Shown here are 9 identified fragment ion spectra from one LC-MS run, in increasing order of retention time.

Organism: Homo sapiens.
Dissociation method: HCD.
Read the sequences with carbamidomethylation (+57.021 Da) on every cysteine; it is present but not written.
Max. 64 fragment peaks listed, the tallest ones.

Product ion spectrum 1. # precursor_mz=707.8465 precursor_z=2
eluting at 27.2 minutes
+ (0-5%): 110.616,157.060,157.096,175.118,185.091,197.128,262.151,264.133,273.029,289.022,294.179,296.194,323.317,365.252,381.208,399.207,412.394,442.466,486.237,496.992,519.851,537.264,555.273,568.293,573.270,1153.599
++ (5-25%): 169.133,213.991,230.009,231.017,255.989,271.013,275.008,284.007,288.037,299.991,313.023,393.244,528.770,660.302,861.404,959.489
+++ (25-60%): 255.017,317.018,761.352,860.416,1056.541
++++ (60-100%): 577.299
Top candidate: SSSPPVVTSSSHSR (0.99)
Explained peaks:
157.060: b2-H2O
157.096: internal SP-CO
169.133: internal PV-CO
175.118: y1
185.091: internal SP
197.128: internal PV
262.151: y2
294.179: internal PPV
296.194: internal PVV
381.208: internal SPPV
393.244: internal PPVV
399.207: y3
486.237: y4
528.770: y10²⁺
537.264: b6-H2O
555.273: b6
568.293: y11-H2O²⁺
573.270: y5
577.299: y11²⁺
660.302: y6
761.352: y7
860.416: y8
959.489: y9
1056.541: y10
1153.599: y11

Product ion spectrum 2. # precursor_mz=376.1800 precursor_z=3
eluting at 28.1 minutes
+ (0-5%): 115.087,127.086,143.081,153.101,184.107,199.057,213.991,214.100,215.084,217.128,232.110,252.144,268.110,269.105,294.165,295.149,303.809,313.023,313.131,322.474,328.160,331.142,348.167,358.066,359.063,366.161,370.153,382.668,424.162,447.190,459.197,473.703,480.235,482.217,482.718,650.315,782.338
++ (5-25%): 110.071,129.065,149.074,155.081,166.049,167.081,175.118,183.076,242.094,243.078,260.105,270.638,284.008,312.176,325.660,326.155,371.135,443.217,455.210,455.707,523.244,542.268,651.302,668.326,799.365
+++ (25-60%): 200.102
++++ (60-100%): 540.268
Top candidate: GAAQMQPMHR (0.90)
Explained peaks:
110.071: H immonium
115.087: internal AA-CO
129.065: b2
143.081: internal AA
175.118: y1
200.102: b3
232.110: internal QM-CO
260.105: internal QM
269.105: internal MH
270.638: y4²⁺
294.165: y2-H2O
295.149: y2-NH3
312.176: y2
326.155: y5-NH3²⁺
328.160: b4
331.142: internal AQM
443.217: y3
455.707: y7-NH3²⁺
459.197: b5
523.244: y4-NH3
540.268: y4
651.302: y5-NH3
668.326: y5
782.338: y6-NH3
799.365: y6

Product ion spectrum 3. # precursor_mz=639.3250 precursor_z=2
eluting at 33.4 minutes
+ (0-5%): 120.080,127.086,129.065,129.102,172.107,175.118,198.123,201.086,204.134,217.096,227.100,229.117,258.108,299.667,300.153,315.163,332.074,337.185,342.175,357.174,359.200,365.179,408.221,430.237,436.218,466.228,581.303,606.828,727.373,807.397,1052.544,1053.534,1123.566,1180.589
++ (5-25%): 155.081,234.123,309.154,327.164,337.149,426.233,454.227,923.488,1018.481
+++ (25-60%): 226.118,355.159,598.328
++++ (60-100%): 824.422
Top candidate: PGAEVPEPAAPSR (0.99)
Explained peaks:
127.086: a2
129.065: internal GA
155.081: b2
175.118: y1
198.123: a3
201.086: internal AE
226.118: b3
227.100: internal PE
229.117: internal EV
258.108: internal GAE
299.667: y6²⁺
300.153: internal AEV
327.164: a4
337.149: b4-H2O
337.185: internal PAAP
342.175: y3-NH3
355.159: b4
357.174: internal GAEV
359.200: y3
426.233: a5
430.237: y4
436.218: b5-H2O
454.227: b5
466.228: internal PEPAA
581.303: y6-NH3
598.328: y6
727.373: y7
807.397: y8-NH3
824.422: y8
923.488: y9
1052.544: y10
1123.566: y11
1180.589: y12

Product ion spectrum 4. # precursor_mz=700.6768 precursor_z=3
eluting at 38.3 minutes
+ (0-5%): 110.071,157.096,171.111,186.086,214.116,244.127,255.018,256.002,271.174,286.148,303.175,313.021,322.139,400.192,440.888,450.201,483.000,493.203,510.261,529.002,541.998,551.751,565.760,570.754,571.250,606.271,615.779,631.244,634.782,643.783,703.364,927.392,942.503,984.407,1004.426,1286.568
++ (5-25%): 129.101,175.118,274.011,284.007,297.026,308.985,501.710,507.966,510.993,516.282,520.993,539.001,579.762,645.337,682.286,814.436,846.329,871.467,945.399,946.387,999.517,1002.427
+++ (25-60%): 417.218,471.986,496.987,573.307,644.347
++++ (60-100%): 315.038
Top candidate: APGGNSM(+15.99)ASGVGVGAGLGAGVNQR (0.99)
Explained peaks:
175.118: y1
186.086: internal GAG
214.116: internal GVG
244.127: internal SGV
286.148: y2-NH3
303.175: y2
400.192: y3-NH3
417.218: y3
516.282: y4
573.307: y5
631.244: b7
644.347: y6
814.436: y8
846.329: b10
871.467: y9
927.392: b11-H2O
942.503: y10
945.399: b11
984.407: b12-H2O
999.517: y11
1002.427: b12
1286.568: b16

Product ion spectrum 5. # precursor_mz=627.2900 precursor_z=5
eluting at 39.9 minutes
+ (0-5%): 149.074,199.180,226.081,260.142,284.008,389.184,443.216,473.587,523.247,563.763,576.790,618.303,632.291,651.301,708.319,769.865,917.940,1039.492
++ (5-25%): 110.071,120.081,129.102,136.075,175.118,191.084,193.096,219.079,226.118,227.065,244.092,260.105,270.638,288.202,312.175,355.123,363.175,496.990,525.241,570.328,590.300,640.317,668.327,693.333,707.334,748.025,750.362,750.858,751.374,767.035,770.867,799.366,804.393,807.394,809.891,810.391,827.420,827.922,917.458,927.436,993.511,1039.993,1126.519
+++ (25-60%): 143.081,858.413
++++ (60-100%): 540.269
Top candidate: SMMQDQLGYPQHPGLNAHGAAQMQPMHR at M+1 (0.90)
Explained peaks:
110.071: H immonium
136.075: Y immonium
143.081: internal AA
175.118: y1
191.084: a2
219.079: b2
226.118: internal PQ
244.092: internal QD
260.105: internal MQ
270.638: y4²⁺
312.175: y2
363.175: internal PQH
443.216: y3
523.247: y4-NH3
540.269: y4
563.763: y10²⁺
590.300: internal PGLNAH
632.291: y11²⁺
651.301: y5-NH3
668.327: y5
693.333: y19³⁺
799.366: y6
804.393: y22³⁺
809.891: y15²⁺
810.391: y15²⁺ M+1
858.413: y16²⁺
1039.492: y19²⁺
1039.993: y19²⁺ M+1
1126.519: y10

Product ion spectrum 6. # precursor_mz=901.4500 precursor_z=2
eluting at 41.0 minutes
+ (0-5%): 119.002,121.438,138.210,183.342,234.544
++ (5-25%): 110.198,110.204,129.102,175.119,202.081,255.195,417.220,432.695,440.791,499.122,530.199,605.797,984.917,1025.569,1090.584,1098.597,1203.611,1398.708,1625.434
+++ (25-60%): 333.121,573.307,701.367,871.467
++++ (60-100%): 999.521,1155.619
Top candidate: NSMASGVGVGAGLGAGVNQR (0.99)
Explained peaks:
175.119: y1
202.081: b2
333.121: b3
417.220: y3
530.199: b6-H2O
573.307: y5
701.367: y7
871.467: y9
999.521: y11
1098.597: y12
1155.619: y13

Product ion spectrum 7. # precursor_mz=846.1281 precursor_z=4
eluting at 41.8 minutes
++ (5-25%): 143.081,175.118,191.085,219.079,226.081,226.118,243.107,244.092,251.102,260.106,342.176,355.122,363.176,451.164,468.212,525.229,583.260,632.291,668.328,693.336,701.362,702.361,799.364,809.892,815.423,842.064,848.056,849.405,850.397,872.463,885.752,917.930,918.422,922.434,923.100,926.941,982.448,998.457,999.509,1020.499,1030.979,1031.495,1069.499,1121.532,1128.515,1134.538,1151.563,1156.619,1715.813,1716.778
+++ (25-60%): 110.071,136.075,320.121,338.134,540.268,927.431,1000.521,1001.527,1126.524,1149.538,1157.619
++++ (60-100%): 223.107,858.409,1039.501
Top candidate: SYSMMQDQLGYPQHPGLNAHGAAQMQPMHR (0.99)
Explained peaks:
110.071: H immonium
136.075: Y immonium
143.081: internal AA
175.118: y1
191.085: internal SM-CO
219.079: internal SM
223.107: a2
226.118: internal PQ
244.092: internal QD
251.102: b2
260.106: internal MQ
320.121: b3-H2O
338.134: b3
363.176: internal PQH
451.164: b4-H2O
540.268: y4
632.291: y11²⁺
668.328: y5
693.336: y19³⁺
799.364: y6
809.892: y15²⁺
858.409: y16²⁺
918.422: y17-NH3²⁺
926.941: y17²⁺
927.431: y7
982.448: y18-NH3²⁺
998.457: y8
1030.979: y19-NH3²⁺
1039.501: y19²⁺
1069.499: y9
1126.524: y10
1128.515: b20²⁺
1149.538: y21²⁺
1715.813: y16

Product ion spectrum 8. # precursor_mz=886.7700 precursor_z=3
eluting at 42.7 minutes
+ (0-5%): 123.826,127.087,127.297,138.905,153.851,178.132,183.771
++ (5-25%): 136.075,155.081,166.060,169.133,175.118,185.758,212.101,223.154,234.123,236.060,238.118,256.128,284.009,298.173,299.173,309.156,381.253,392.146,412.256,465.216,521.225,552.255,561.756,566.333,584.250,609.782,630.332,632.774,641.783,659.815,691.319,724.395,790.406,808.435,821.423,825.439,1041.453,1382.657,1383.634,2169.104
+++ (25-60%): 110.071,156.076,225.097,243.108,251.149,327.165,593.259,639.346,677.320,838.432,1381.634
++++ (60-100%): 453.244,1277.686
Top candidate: LHM(+15.99)SQHYQSGPVPGTAINGTLPLSH (0.90)
Explained peaks:
110.071: H immonium
127.087: internal GP-CO
136.075: Y immonium
155.081: internal GP
156.076: y1
223.154: a2
225.097: y2-H2O
238.118: internal PGT-H2O
243.108: y2
251.149: b2
256.128: internal PGT
298.173: internal PLS
299.173: internal AIN
327.165: internal PGTA
453.244: y4
521.225: b8²⁺
566.333: y5
584.250: b10-H2O²⁺
593.259: b10²⁺
630.332: y13-H2O²⁺
632.774: b11-H2O²⁺
639.346: y13²⁺
641.783: b11²⁺
691.319: b12²⁺
724.395: y7
821.423: y8-NH3
838.432: y8
1041.453: b8
1277.686: y13
1381.634: b12

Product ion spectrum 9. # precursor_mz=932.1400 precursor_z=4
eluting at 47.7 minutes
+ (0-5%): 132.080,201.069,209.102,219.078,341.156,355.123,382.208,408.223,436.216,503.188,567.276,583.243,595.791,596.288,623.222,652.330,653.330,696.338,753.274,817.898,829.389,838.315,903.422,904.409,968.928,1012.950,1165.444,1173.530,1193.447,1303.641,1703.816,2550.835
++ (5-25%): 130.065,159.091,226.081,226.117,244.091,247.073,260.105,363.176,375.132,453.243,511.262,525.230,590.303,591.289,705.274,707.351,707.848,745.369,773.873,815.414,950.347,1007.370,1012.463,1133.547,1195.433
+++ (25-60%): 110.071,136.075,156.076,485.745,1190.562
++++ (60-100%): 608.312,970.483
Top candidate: MDSYAHMNGWSNGSYSMMQDQLGYPQHPGLNAH at M+1 (0.85); MDSYAHMNGWSN(+0.98)GSYSMMQDQLGYPQHPGLNAH (0.05)
The 1 Da shift has two readings: isotope or deamidation.
Explained peaks for the leading candidate:
110.071: H immonium
136.075: Y immonium
156.076: y1
159.091: W immonium
209.102: y2-H2O
219.078: a2
226.117: internal PQ
244.091: internal QD
247.073: b2
260.105: internal MQ
341.156: y3
363.176: internal PQH
375.132: internal MQD
382.208: internal PGLN
453.243: internal PGLNA
485.745: y9²⁺
503.188: internal MQDQ
511.262: y5
567.276: y10²⁺
591.289: y6-NH3
595.791: y11²⁺
596.288: y11²⁺ M+1
608.312: y6
652.330: y12²⁺
705.274: b6
707.848: y13-NH3²⁺
745.369: y7
773.873: y14²⁺
829.389: y15-NH3²⁺
903.422: y16²⁺
950.347: b8
968.928: y17²⁺
970.483: y9
1007.370: b9
1012.463: y18²⁺
1133.547: y10
1173.530: y11-NH3
1190.562: y11
1193.447: b10
1303.641: y12